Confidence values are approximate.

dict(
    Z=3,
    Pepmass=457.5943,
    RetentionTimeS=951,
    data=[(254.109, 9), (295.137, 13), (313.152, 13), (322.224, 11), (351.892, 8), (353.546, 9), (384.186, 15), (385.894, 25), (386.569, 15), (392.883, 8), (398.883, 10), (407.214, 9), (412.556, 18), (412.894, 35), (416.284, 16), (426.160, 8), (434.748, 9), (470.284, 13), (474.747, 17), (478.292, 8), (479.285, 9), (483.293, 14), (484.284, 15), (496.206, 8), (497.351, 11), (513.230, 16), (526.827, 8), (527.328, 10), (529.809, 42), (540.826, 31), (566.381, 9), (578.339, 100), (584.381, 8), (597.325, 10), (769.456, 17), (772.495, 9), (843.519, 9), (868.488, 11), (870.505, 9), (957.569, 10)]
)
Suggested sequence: TNPTNAEVKKVLG (99%)
Elemental formula: C59H103N17O20; Calculated monoisotopic mass: 1369.7565 Da; Intensity explained: 48%; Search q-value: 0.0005; Protein match: Myosin light chain 1/3, skeletal muscle isoform (Myl1, P05977); Position in protein: 78-90; Measured neutral mass: 1369.761 Da; Stretches of unproven order: T1-N2, V8-K9, K10-G13
Fragment ions: 416.28 -> y4, 322.22 -> y6 2+, 772.50 -> y7, 843.52 -> y8, 957.57 -> y9, 479.29 -> y9 2+, 529.81 -> y10 2+, 578.34 -> y11 2+, 385.89 -> y11 3+, 313.15 -> b3, 470.28 -> y9-H2O 2+, 295.14 -> b3-H2O, 384.19 -> internal PTNA, 513.23 -> internal PTNAE

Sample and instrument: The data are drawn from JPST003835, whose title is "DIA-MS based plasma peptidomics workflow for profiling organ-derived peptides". The sample analysed here came from Mus musculus. Proteolytic digestion was not part of the sample preparation. What were the spectra measured on? timsTOF HT.